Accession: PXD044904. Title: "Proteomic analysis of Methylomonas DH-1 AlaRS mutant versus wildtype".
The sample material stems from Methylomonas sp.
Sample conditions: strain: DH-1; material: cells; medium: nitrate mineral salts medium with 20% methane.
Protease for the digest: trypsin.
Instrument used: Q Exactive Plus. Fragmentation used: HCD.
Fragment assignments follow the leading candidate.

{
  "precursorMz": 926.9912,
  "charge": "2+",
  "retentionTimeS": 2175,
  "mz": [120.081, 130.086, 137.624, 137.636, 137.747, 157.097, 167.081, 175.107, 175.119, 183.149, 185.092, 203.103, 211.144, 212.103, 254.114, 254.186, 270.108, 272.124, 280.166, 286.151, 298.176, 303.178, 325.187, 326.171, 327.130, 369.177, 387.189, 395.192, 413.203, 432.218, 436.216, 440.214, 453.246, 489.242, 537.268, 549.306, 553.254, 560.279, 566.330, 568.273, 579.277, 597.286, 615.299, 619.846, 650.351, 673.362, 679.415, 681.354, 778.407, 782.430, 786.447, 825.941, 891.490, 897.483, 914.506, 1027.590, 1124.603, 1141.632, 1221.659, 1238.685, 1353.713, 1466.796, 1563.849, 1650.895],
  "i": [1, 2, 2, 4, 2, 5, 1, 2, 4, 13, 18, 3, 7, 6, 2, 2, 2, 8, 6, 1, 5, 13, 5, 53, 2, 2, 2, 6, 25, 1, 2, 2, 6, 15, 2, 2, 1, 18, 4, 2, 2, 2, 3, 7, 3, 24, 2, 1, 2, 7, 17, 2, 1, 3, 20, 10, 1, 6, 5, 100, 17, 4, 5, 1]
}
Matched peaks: 175.119: y1 +R; 303.178: y2 +Q; 432.218: y3 +E; 489.242: y4 +G; 560.279: y5 +A; 673.362: y6 +L; 786.447: y7 +I; 914.506: y8 +Q; 1027.590: y9 +L; 1141.632: y10 +N; 1238.685: y11 +P; 619.846: y11 2+; 1353.713: y12 +D; 1466.796: y13 +L; 1563.849: y14 +P; 782.430: y14 2+; 1650.895: y15 +S; 825.941: y15 2+; 203.103: b2 +TT; 387.189: b4 +SP; 615.299: b6 +LD; 286.151: y2-NH3; 897.483: y8-NH3; 1124.603: y10-NH3; 1221.659: y11-NH3; 185.092: b2-H2O; 272.124: b3-H2O; 369.177: b4-H2O; 597.286: b6-H2O; 175.107: a2; 183.149: internal PL-CO; 211.144: internal PL; 212.103: internal PN; 280.166: internal SPL-H2O; 298.176: internal SPL; 325.187: internal PNL; 326.171: internal PLD; 327.130: internal DPN; 413.203: internal SPLD; 440.214: internal LDPN; 453.246: internal PNLQ; 537.268: internal PLDPN; 566.330: internal PNLQI; 650.351: internal PLDPNL; 679.415: internal PNLQIL
Call: TTSPLDPNLQILAGEQR
Match probability: 99%
Mods: none
Formula: C79H133N23O28
Calculated monoisotopic mass: 1851.9690 Da
Precursor mass error: -0.6 ppm
Intensity explained: 91%
Backbone bonds with an ion: 15 of 16
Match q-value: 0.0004
Observed mass: 1851.968 Da
Stretches of unproven order: none